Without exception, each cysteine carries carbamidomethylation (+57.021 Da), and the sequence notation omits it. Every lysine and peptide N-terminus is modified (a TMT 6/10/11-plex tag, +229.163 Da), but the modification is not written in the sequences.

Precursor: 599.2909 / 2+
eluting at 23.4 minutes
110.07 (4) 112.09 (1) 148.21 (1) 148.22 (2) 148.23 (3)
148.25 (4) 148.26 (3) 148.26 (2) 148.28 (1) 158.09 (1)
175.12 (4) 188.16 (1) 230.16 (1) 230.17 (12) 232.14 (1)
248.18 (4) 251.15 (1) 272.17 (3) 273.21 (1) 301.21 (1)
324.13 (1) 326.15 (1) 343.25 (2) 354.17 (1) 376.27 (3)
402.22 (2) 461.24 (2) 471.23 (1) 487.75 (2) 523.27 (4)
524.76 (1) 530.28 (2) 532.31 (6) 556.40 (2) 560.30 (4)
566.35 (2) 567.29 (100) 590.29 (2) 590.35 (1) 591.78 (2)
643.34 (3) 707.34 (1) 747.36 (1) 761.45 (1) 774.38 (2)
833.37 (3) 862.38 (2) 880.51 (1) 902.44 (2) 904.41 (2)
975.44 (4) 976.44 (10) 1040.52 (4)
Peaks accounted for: 175.12 [y1], 232.14 [y2], 301.21 [b1], 461.24 [b2], 560.30 [b3], 707.34 [b4], 158.09 [y1-NH3], 833.37 [y7-CH4SO], 643.34 [b4-CH4SO], 774.38 [b5-CH4SO], 902.44 [b6-CH4SO], 273.21 [a1], 532.31 [a3], 567.29 [p-CH4SO 2+], 590.29 [p-H2O 2+], 112.09 [imm. R-NH3], 230.17 [tag ion]
Peptide call: ACVM[Oxidation]MQGR
Confidence: fairly high, 90%
Modifications: oxidation on M4; Precursor error: +0.4 ppm; Explained intensity: 64%; Bond coverage: 6 of 7; Species: Felis catus; Order taken from the database: M5-Q6

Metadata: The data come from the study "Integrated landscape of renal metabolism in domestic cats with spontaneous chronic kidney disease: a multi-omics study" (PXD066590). This sample is of Felis catus origin. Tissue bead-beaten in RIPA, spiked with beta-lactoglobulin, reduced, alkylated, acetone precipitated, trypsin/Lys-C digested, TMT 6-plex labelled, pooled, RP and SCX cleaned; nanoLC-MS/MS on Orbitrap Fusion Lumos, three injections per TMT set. Proteins were proteolysed with trypsin. Measurements were performed with Orbitrap Fusion Lumos as the instrument.